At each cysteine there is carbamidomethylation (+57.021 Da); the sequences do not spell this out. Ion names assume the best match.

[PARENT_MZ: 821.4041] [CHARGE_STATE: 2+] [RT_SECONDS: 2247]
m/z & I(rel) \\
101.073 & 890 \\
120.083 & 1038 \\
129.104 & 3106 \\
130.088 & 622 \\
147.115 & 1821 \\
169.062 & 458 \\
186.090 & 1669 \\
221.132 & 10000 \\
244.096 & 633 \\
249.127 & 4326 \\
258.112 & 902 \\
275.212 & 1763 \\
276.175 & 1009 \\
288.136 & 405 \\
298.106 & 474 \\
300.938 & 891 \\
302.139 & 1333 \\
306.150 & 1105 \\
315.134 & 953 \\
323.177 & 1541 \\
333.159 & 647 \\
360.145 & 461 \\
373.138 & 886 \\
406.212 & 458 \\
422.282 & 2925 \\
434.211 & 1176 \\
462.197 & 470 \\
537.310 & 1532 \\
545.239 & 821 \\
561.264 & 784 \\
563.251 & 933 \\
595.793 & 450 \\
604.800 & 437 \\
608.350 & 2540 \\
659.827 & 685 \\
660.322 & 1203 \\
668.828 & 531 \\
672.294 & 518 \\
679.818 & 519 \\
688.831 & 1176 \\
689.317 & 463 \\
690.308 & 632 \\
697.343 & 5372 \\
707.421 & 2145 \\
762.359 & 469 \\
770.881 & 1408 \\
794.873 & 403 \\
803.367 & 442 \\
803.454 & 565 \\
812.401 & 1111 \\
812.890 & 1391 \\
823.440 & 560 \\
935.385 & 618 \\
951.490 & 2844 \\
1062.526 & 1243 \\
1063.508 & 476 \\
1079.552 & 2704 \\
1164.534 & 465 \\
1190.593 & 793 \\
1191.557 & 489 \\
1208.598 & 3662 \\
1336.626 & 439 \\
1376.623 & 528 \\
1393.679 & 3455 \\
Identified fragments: 101.073 = imm. Q | 120.083 = imm. F | 129.104 = y(1)-H2O | 130.088 = y(1)-NH3 | 147.115 = y(1) | 186.090 = int. GQ | 221.132 = a(2) | 249.127 = b(2) | 258.112 = int. QE | 275.212 = y(2) | 276.175 = int. FK | 288.136 = b(3)-H2O | 306.150 = b(3) | 315.134 = int. GQE | 333.159 = int. FGQ | 373.138 = int. QED | 406.212 = a(4) | 422.282 = y(3) | 434.211 = b(4) | 537.310 = y(4) | 545.239 = b(5)-H2O | 563.251 = b(5) | 595.793 = y(10)-H2O 2+ | 604.800 = y(10) 2+ | 608.350 = y(5) | 659.827 = y(11)-H2O 2+ | 660.322 = y(11)-NH3 2+ | 668.828 = y(11) 2+ | 688.831 = y(12)-NH3 2+ | 697.343 = y(12) 2+ | 707.421 = y(6) | 762.359 = y(13)-NH3 2+ | 770.881 = y(13) 2+ | 812.401 = p-H2O 2+ | 812.890 = p-NH3 2+ | 935.385 = b(8) | 951.490 = y(8) | 1062.526 = y(9)-NH3 | 1079.552 = y(9) | 1190.593 = y(10)-H2O | 1208.598 = y(10) | 1393.679 = y(12)
Proposed sequence: TFGQEQEDVADFKK, probability 99%
Chemical formula: C72H108N18O26; Monoisotopic mass: 1640.7682 Da; Backbone bonds with an ion: 12 of 13; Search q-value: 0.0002; Neutral mass: 1640.794 Da

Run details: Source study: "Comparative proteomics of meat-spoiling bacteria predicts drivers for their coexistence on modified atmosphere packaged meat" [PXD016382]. Recorded for this sample: material: bacterial cells; medium: meat simulation medium; time: exponential growth phase. Proteolytic enzyme: trypsin. How were the spectra acquired? On Q Exactive HF-X, using HCD.